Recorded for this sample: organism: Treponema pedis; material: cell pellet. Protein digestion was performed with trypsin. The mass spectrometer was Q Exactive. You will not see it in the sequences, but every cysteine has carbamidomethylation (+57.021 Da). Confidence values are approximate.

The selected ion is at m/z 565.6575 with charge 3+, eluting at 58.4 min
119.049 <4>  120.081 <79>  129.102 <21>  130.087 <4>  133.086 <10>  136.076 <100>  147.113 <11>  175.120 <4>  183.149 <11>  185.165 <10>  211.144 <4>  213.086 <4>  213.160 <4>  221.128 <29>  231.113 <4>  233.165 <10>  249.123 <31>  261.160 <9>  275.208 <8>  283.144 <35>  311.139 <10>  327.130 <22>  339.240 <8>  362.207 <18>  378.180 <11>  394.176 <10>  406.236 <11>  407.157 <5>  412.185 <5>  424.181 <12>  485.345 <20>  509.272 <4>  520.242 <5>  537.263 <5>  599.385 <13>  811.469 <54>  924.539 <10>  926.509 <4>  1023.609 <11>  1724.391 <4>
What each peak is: 147.113 -> y1 +K; 275.208 -> y2 +K; 485.345 -> y4 +PI; 599.385 -> y5 +N; 811.469 -> y7 +PD; 406.236 -> y7++; 924.539 -> y8 +I; 1023.609 -> y9 +V; 311.139 -> b2 +YF; 412.185 -> b3 +T; 129.102 -> y1-H2O; 130.087 -> y1-NH3; 394.176 -> b3-H2O; 283.144 -> a2; 183.149 -> IP-CO internal; 185.165 -> IV-CO internal; 211.144 -> IP internal; 213.086 -> PD internal; 213.160 -> IV internal; 221.128 -> FT-CO internal; 231.113 -> FT-H2O internal; 233.165 -> FI-CO internal; 249.123 -> FT internal; 261.160 -> FI internal; 327.130 -> PDN internal; 339.240 -> PIK internal; 362.207 -> TFI internal; 424.181 -> PDNP internal; 509.272 -> FTFI internal; 537.263 -> PDNPI internal; 120.081 -> imm(F); 136.076 -> imm(Y)
Suggested sequence: YFTFIVIPDNPIKK (99%)
PTMs: none
Formula: C84H127N17O20
Matched intensity: 93%
Source protein: Membrane protein insertase YidC (yidC, S6A9A8)
Precursor neutral mass: 1693.951 Da